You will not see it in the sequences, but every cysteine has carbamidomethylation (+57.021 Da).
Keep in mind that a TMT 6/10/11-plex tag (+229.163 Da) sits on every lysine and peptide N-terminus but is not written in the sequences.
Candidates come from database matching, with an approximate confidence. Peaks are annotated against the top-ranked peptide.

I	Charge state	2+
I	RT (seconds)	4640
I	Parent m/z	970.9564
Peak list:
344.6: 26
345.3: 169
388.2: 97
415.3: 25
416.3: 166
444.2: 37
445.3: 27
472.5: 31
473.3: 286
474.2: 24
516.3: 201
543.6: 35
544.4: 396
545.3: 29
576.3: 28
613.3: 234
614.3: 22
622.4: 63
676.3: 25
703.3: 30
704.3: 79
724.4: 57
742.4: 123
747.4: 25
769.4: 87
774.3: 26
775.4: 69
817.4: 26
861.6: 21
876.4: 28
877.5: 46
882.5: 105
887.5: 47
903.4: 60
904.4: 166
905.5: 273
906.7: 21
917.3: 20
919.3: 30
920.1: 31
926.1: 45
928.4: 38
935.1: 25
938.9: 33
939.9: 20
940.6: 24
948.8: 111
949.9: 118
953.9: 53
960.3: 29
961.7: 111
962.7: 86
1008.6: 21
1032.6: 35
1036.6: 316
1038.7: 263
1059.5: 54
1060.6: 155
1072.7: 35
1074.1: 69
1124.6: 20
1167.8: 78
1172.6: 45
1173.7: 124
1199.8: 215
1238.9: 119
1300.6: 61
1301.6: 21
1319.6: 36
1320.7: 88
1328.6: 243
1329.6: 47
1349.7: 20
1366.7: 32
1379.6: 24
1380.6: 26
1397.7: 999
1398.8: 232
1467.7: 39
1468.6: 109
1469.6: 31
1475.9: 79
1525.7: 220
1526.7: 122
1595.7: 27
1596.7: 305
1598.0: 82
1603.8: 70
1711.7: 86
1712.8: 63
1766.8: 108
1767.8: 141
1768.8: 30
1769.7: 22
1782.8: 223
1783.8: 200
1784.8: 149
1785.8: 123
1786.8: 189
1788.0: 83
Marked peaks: 613.3 -> y4; 1397.7 -> y10; 1468.6 -> y11; 1525.7 -> y12; 1596.7 -> y13; 345.3 -> b1; 416.3 -> b2; 473.3 -> b3; 544.4 -> b4; 1328.6 -> b10; 1603.8 -> b12; 1766.8 -> b13; 1379.6 -> y10-H2O; 1380.6 -> y10-NH3; 388.2 -> a2; 516.3 -> a4; 877.5 -> a7; 1008.6 -> a8; 742.4 -> y5 or b6; 905.5 -> y6 or b7; 1036.6 -> y7 or b8; 474.2 -> b3 M+1; 545.3 -> b4 M+1; 614.3 -> y4 M+1; 1329.6 -> b10 M+1; 1398.8 -> y10 M+1; 1469.6 -> y11 M+1; 1526.7 -> y12 M+1; 1767.8 -> b13 M+1
Call: DAGAPTYMYEFQYR 99%
Modifications: only the fixed ones | Calculated mass: 1939.8977 Da | Mass error: +0.3 ppm | Matched intensity: 52% | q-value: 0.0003 | Source protein: Liver carboxylesterase 1 (CES1, P23141) | Organism: Homo sapiens | Measured neutral mass: 1939.898 Da | Residues the ladder does not order: P5-E10, F11-Q12

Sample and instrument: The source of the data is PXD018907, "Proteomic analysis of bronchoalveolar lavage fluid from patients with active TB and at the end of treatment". Taxon: Homo sapiens. Sample details: material: bronchoalveolar lavage fluid supernatant; mixed groups: active TB pretreatment and end of treatment in one TMT set; extract: albumin and IgG depleted, C18 StageTip fractionated peptides; fraction: fraction 3. For digestion, trypsin was used. MS/MS on Orbitrap Fusion Lumos, fragmentation by CID. Fragments were measured at unit resolution, so match them within 0.5 m/z.